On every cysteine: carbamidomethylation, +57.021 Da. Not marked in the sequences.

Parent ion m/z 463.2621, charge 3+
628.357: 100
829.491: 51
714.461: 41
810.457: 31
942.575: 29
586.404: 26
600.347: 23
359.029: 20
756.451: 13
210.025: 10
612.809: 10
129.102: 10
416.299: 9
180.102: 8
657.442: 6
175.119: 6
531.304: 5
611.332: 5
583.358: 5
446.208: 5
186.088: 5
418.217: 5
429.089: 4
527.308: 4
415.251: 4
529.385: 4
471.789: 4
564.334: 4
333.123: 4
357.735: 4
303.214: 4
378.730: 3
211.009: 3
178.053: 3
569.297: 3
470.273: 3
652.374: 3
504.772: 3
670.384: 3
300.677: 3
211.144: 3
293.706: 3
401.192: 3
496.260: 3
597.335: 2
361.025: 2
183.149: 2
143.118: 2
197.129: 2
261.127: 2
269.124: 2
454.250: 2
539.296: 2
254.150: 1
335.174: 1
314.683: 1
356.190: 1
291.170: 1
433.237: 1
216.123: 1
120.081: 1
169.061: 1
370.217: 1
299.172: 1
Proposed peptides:
1) IM[+15.9949]GQIN[+0.9840]GAGLIKR	99%
PTMs: oxidation on M2 and deamidation on N6 | Formula: C59H106N18O18S | Calculated monoisotopic mass: 1386.7653 Da | Precursor mass error: -0.6 ppm | Intensity explained: 41% | Bonds covered: 10 of 12 | Protein: Long-chain-fatty-acid--CoA ligase (CHLRE_13g566650v5, A0A2K3CZB0) | Position in protein: 334-346 | Species: Chlamydomonas reinhardtii | Observed mass: 1386.764 Da
Identified fragments:
829.49 → y8
714.46 → y7
942.58 → y9
586.40 → y5
416.30 → y3
657.44 → y6
175.12 → y1
446.21 → b4
186.09 → internal-GAG
527.31 → y10-NH3++
415.25 → y8++
529.39 → y4
471.79 → y9++
564.33 → y11++
333.12 → internal-M[+15.9949]GQ
357.74 → y7++
303.21 → y2
293.71 → y5++
197.13 → b2-CH4SO
261.13 → b2
254.15 → b3-CH4SO
299.17 → internal-GQI

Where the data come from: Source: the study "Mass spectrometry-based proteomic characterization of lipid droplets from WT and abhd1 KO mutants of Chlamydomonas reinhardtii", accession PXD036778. Organism of origin: Chlamydomonas reinhardtii. Sample details: material: isolated lipid droplets; treatment: nitrogen starvation; genotype: wild type. The digest was prepared with trypsin. Instrument used: Q Exactive HF.